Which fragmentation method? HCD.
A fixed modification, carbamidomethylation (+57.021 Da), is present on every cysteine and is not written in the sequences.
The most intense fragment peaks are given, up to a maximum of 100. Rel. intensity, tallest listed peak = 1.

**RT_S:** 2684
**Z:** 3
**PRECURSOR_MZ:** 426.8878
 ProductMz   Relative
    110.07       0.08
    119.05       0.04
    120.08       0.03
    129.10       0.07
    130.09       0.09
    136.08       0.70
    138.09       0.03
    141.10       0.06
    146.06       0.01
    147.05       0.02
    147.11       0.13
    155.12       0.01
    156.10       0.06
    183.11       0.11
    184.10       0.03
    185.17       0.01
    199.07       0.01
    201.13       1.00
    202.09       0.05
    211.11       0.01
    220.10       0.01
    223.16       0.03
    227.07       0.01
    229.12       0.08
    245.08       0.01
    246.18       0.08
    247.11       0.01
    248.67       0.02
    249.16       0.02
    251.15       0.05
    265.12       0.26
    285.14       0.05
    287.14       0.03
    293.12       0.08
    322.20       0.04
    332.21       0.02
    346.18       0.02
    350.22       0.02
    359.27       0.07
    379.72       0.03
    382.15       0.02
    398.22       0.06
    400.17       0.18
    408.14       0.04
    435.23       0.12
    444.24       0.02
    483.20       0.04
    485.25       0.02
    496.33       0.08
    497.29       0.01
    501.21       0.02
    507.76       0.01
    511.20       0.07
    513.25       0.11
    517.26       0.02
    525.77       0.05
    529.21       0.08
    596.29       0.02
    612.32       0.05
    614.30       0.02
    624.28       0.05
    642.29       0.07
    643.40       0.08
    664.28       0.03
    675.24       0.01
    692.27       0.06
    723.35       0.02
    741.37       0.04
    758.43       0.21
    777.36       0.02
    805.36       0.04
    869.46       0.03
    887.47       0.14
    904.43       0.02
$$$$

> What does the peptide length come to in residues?
Length: 10 residues.

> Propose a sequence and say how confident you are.
DLYEDFHIVK 99%

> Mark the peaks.
a2 at 201.13, imm Y at 136.08, int(YE-CO) at 265.12, y6 at 758.43, int(DFH) at 400.17, y7 at 887.47, y1 at 147.11, y7-H2O++ at 435.23, int(DFHI) at 513.25, y1-NH3 at 130.09, int(EDFH) at 529.21, int(YE) at 293.12, b2 at 229.12, y4 at 496.33, y5 at 643.40, y2 at 246.18, imm H at 110.07, y1-H2O at 129.10, y3 at 359.27, int(FHI) at 398.22, y8++ at 525.77, int(FH) at 285.14, int(HI) at 251.15, int(YED) at 408.14, y5++ at 322.20, y7-H2O at 869.46, imm F at 120.08, y6++ at 379.72, int(HI-CO) at 223.16, y7++ at 444.24, int(HIV) at 350.22, y4++ at 248.67, y8-NH3++ at 517.26, int(FHIV) at 497.29, int(ED) at 245.08, int(ED-H2O) at 227.07, b2-H2O at 211.11

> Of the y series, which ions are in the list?
y1, y2, y3, y4, y5, y6, y7 and y8.

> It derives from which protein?
ATPase GET3 (GET3, O43681), residues 308 to 317.

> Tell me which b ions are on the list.
b2.

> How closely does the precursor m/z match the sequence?
m/z calculated: 426.8837. Resulting error: +9.7 ppm.